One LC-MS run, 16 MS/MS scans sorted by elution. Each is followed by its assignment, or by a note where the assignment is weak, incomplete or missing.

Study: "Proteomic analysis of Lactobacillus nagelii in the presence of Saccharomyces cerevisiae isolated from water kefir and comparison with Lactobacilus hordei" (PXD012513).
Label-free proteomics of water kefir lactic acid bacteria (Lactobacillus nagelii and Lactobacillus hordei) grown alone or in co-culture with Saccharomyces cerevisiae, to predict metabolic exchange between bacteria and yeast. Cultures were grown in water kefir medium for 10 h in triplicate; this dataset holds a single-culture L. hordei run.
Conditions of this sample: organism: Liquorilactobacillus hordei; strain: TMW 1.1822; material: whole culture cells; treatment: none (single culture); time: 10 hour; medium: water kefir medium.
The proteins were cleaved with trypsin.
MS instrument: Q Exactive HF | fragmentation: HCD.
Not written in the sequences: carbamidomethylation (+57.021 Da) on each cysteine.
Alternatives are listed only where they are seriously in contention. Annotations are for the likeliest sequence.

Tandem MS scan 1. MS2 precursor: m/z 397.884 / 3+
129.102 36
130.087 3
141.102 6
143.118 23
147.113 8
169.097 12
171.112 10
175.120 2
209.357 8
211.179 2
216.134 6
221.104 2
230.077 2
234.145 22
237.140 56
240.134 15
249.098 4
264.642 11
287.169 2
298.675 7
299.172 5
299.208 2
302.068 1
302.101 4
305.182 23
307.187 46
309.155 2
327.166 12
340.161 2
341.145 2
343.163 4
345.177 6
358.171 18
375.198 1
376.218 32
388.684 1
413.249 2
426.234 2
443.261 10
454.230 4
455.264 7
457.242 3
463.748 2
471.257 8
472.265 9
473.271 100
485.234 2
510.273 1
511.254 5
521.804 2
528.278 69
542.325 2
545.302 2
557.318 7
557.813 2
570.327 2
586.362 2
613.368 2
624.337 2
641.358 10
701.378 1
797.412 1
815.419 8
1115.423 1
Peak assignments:
y1-H2O+: 129.102
y1-NH3+: 130.087
int PA-CO: 141.102
y1+: 147.113
int PA: 169.097
y2-H2O+: 216.134
y2+: 234.145
y5++: 237.140
int PAA: 240.134
y3-H2O+: 287.169
y3+: 305.182
int PAAS: 327.166
y4+: 376.218
int ISQP: 426.234
y5-H2O+: 455.264
y5+: 473.271
b7-H2O+: 797.412
Proposed sequence: ELFISQPAASK selected as M+1 (confidence 50%) or another sequence or form (confidence 50%)

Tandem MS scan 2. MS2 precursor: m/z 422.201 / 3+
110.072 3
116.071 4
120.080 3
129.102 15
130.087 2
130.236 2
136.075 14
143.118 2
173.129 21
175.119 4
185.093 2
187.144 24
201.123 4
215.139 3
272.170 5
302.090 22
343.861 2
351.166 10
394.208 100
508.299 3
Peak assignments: nothing assigned
Proposed sequence: not identified

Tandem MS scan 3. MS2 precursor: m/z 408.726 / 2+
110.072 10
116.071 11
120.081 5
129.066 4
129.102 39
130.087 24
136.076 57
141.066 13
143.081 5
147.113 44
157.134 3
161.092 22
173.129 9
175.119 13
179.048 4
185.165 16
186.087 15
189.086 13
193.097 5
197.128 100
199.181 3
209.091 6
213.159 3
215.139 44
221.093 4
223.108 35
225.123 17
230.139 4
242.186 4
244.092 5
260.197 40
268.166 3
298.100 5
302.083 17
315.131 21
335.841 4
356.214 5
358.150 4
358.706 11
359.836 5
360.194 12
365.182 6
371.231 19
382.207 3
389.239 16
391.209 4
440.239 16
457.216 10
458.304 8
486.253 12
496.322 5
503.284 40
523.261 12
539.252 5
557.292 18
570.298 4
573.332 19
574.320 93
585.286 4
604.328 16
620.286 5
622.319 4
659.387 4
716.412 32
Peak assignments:
y1-H2O+: 129.102
y1-NH3+: 130.087
y1+: 147.113
a2+: 215.139
b2-H2O+: 225.123
y2-H2O+: 242.186
y2+: 260.197
int ANE: 315.131
y3-H2O+: 371.231
y3+: 389.239
y4-NH3+: 486.253
y4+: 503.284
y5-NH3+: 557.292
y5+: 574.320
Proposed sequence: EIANELK (confidence 65%) or another sequence or form (confidence 35%)

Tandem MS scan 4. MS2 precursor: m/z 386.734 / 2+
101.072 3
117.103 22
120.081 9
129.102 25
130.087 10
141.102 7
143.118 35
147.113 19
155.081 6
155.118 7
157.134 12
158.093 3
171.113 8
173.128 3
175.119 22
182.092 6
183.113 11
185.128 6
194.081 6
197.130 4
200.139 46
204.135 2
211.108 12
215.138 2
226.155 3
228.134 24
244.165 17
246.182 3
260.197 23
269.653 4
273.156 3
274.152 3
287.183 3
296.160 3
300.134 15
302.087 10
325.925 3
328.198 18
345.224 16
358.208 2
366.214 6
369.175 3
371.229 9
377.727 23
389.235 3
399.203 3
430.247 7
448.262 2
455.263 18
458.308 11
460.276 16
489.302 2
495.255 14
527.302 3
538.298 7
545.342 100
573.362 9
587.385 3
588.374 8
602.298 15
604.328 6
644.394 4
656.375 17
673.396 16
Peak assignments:
imm. Q: 101.072
int IG-CO: 143.118
y1-NH3+: 158.093
int IG: 171.113
y1+: 175.119
a2+: 200.139
b2-NH3+: 211.108
b2+: 228.134
y3-NH3+: 328.198
y3+: 345.224
int SIGL: 371.229
y4+: 458.308
y5+: 545.342
y6-NH3+: 656.375
y6+: 673.396
Proposed sequence: VQSIGLR (confidence 85%) or another sequence or form (confidence 15%)
Elemental formula: C33H61N11O10 | Cleavages seen: 5 of 6 | Protein match: Ribosomal protein L11 methyltransferase (prmA, A0A3S6QPD0) | Order not fixed by the main ion series: G5-L6

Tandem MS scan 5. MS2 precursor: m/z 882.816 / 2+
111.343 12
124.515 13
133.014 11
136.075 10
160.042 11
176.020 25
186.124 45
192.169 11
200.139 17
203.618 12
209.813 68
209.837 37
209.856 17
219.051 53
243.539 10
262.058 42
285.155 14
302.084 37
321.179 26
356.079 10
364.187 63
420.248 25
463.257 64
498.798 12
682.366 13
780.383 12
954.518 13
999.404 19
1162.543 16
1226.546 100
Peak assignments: nothing assigned
Proposed sequence: no confident match

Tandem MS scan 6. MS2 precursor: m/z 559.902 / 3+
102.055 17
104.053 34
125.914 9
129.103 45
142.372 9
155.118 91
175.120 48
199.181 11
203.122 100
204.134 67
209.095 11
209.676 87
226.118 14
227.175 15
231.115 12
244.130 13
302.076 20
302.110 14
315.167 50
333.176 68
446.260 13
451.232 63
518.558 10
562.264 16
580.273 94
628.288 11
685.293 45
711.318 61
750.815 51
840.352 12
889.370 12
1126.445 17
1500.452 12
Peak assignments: nothing assigned
Proposed sequence: not identified

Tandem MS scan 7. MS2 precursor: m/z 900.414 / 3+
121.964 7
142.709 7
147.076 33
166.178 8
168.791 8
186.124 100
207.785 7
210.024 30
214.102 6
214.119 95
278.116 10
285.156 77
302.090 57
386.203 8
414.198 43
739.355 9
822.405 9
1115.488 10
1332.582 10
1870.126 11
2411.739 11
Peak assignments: nothing assigned
Proposed sequence: no peptide assigned

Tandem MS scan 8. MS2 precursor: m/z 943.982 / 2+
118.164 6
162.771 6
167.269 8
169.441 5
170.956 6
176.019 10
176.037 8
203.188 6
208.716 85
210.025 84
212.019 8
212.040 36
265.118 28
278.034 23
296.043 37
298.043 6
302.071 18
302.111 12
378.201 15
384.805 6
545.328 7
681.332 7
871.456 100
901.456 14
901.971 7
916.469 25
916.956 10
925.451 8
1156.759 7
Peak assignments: nothing assigned
Proposed sequence: unassigned

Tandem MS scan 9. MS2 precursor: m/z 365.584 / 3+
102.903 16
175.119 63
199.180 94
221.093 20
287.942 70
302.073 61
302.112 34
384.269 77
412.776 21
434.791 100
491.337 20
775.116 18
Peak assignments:
y1+: 175.119
a2+: 199.180
y6++: 384.269
y7++: 434.791
y8++: 491.337
Proposed sequence: IITPILLRR (confidence 90%)
Elemental formula: C51H95N15O11 | Cleavages seen: 4 of 8 | Order not fixed by the main ion series: P4-R8

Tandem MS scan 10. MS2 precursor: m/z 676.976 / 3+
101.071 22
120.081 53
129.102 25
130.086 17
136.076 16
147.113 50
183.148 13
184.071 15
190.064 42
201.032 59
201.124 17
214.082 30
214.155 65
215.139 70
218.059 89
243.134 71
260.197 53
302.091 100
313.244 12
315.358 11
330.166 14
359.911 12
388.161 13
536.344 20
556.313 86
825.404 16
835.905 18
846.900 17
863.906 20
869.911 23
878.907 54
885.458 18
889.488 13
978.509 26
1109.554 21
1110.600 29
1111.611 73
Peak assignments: nothing assigned
Proposed sequence: unknown

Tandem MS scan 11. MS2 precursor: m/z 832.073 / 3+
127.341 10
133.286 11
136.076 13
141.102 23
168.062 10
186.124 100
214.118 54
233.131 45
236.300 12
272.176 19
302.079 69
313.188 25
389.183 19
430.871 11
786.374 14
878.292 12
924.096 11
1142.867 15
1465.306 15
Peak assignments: nothing assigned
Proposed sequence: unknown

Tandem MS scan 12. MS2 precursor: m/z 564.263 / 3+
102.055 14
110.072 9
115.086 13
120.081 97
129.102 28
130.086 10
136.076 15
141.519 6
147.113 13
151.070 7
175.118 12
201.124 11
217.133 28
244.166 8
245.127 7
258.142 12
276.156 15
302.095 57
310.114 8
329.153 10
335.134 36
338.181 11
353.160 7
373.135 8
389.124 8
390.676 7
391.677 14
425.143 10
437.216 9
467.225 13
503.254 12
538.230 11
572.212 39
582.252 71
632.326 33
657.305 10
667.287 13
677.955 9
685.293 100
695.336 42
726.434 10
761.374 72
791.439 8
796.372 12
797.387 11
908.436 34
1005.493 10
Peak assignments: nothing assigned
Proposed sequence: unknown

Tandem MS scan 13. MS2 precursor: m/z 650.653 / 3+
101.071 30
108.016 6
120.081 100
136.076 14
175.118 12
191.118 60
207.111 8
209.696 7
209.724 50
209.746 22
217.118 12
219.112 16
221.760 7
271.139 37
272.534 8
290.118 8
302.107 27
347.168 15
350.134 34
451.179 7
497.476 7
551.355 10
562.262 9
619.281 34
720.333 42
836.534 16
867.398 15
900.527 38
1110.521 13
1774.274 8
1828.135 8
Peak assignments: nothing assigned
Proposed sequence: no peptide assigned

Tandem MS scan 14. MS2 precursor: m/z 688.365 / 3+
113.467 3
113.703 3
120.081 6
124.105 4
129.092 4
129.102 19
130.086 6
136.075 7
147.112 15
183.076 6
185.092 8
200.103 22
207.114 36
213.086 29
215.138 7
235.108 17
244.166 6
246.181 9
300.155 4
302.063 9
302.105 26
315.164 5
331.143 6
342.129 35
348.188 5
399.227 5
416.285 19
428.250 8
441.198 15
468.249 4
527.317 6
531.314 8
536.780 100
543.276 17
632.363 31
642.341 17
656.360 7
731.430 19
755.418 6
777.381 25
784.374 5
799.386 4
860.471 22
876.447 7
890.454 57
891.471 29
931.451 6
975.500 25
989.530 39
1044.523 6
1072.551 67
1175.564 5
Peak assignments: nothing assigned
Proposed sequence: not identified

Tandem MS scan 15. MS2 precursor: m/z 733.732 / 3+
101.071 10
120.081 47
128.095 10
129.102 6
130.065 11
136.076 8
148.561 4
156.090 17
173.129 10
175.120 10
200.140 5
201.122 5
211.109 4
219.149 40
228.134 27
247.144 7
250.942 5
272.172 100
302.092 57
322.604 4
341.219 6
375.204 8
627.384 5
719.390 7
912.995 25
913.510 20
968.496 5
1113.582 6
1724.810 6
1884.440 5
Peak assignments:
imm. Q: 101.071
imm. F: 120.081
y1+: 175.120
a2+: 219.149
b2+: 247.144
b3+: 375.204
y5+: 627.384
y16++: 912.995
y9+: 1113.582
Proposed sequence: FVQPTVMVAIKNEDLEPLR (confidence 80%) or another sequence or form (confidence 20%)

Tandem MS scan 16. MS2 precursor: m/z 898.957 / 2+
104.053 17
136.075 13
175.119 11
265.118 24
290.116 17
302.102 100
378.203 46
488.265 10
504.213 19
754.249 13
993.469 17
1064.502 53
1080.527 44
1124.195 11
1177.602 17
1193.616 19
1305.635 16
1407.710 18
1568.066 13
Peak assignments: nothing assigned
Proposed sequence: unassigned
Part of the spectrum fits: TGMVDVLNSDYIELAR (2+, m/z 898.45): y1+ 175.119, b3+ 290.116, b5+ 504.213, y9+ 1080.527, y10+ 1193.616, y12+ 1407.710